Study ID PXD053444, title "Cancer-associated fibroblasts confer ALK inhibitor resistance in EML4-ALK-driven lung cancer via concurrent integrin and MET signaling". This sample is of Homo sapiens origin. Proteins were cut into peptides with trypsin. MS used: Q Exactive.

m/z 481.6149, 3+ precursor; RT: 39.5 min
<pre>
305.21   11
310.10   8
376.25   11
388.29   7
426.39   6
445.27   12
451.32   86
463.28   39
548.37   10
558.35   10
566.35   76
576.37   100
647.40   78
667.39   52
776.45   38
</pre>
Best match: [TMTpro]-ASLAETDK[TMTpro]
Confidence in the match: confident
Competing matches: none in contention
Mass error: -3.1 ppm; Share of listed intensity explained: 96%; Bond coverage: 7 of 7; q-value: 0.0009; Protein: V-type proton ATPase catalytic subunit A (ATP6V1A, P38606); Neutral mass: 1441.823 Da; Residues the ladder does not order: none
What each peak is:
ion	m/z
y1	451.32
y2	566.35
y3	667.39
b1	376.25
b2	463.28
b3	576.37
b4	647.40
b5	776.45
b2-H2O	445.27
b3-H2O	558.35
a3	548.37
tag ion	305.21